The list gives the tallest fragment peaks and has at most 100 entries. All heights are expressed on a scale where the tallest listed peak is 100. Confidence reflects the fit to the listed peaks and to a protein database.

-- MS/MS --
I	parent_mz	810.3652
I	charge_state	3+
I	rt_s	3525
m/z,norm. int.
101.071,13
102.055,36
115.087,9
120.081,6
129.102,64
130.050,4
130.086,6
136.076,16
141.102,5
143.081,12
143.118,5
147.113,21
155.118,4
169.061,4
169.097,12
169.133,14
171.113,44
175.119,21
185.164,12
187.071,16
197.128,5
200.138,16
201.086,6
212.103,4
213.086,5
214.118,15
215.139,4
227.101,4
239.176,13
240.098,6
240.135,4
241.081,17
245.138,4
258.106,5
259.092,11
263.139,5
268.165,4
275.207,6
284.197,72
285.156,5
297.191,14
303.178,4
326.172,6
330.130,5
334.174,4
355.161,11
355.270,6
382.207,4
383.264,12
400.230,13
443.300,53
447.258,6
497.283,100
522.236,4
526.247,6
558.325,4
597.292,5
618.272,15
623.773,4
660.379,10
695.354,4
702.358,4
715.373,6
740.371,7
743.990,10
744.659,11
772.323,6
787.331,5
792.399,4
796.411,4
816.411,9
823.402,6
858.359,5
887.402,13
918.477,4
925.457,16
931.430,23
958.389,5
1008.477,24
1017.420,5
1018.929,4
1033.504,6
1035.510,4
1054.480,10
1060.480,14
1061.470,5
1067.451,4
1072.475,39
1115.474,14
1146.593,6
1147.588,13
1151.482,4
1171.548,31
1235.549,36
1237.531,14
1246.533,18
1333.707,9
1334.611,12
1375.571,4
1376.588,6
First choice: KAPVEEAAEEEGEEDEEDPAKK
P(correct): 99%
Modifications: none
Theoretical neutral mass: 2428.0765 Da
Intensity explained: 28%
Backbone bonds with an ion: 14 of 21
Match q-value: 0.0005
From protein: Uncharacterized protein (D9Q98_007898, A0A9D4YTZ3)
Residues: 142-163
Protein's organism: Chlorella vulgaris
Labelled peaks:
102.055 → immonium E
129.102 → y1-H2O
130.086 → y1-NH3
147.113 → y1
200.138 → b2
275.207 → y2
297.191 → b3
443.300 → y4
522.236 → y9-NH3²⁺
558.325 → y5
623.773 → y11²⁺
743.990 → y20³⁺
796.411 → b8
816.411 → y7
925.457 → b9
931.430 → y8
1017.420 → y18²⁺
1060.480 → y9
1115.474 → y20²⁺
1246.533 → y11
1375.571 → y12
Apparently also in the isolation window: VALVYGQM[+15.9949]NEPPGAR/2 at m/z 809.40, with b2 171.113, y1 175.119, b3 284.197, y3 303.178, b4 383.264, y4 400.230, y5 497.283, y7 740.371, y8 887.402, y10 1072.475, y11 1235.549, y12 1334.611

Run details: Source organism: Chlorella vulgaris. Conditions of this sample: material: whole cells; treatment: spark discharge; extract: pellet; time: directly processed. The peptides come from proteins digested with trypsin. Spectra were acquired by HCD fragmentation; the instrument was Q Exactive.